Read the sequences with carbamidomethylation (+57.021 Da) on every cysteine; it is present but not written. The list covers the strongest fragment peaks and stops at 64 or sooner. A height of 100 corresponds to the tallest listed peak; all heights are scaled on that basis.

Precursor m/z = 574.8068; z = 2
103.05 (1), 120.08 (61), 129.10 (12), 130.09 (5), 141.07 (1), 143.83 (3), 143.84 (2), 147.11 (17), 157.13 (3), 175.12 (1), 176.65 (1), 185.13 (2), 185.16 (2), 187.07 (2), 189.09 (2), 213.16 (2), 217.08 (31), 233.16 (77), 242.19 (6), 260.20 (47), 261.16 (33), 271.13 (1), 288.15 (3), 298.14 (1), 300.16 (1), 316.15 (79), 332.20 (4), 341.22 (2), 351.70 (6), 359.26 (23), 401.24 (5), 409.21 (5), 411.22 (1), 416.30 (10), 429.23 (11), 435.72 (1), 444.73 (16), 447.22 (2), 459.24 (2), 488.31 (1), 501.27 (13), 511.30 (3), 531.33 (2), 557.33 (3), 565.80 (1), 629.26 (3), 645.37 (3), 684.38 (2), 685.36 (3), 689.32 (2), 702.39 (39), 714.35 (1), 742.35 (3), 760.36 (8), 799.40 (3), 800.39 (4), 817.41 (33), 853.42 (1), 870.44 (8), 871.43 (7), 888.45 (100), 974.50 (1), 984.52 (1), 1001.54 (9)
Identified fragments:
m/z 147.11: y1 +K
m/z 260.20: y2 +L
m/z 416.30: y3 +R
m/z 531.33: y4 +D
m/z 645.37: y5 +N
m/z 702.39: y6 +G
m/z 351.70: y6^2
m/z 817.41: y7 +D
m/z 409.21: y7^2
m/z 888.45: y8 +A
m/z 444.73: y8^2
m/z 1001.54: y9 +L
m/z 501.27: y9^2
m/z 261.16: b2 +FL
m/z 332.20: b3 +A
m/z 447.22: b4 +D
m/z 129.10: y1-H2O
m/z 130.09: y1-NH3
m/z 242.19: y2-H2O
m/z 684.38: y6-H2O
m/z 685.36: y6-NH3
m/z 799.40: y7-H2O
m/z 800.39: y7-NH3
m/z 870.44: y8-H2O
m/z 871.43: y8-NH3
m/z 435.72: y8-H2O^2
m/z 233.16: a2
m/z 565.80: precursor-H2O^2
m/z 157.13: internal LA-CO
m/z 185.13: internal LA
m/z 187.07: internal AD
m/z 300.16: internal LAD
m/z 120.08: imm F
Peptide call: FLADGNDRLK (confidence 99%)
Modifications: none
Elemental formula: C50H81N15O16
Monoisotopic mass: 1147.5986 Da
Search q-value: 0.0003
Organism: Homo sapiens
Precursor neutral mass: 1147.599 Da
Residues whose order the peaks leave open: none

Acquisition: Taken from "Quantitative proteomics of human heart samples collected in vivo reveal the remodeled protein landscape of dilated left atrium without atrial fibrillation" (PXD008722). Sampled organism(s): Homo sapiens. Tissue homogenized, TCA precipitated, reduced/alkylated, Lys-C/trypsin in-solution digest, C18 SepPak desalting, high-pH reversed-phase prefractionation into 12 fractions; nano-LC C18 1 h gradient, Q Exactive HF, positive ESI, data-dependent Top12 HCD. Sample details: material: right atrium biopsy; clinical group: mitral valve regurgitation; fraction: 9. Enzyme used for proteolysis: trypsin. How were the ions fragmented? By HCD.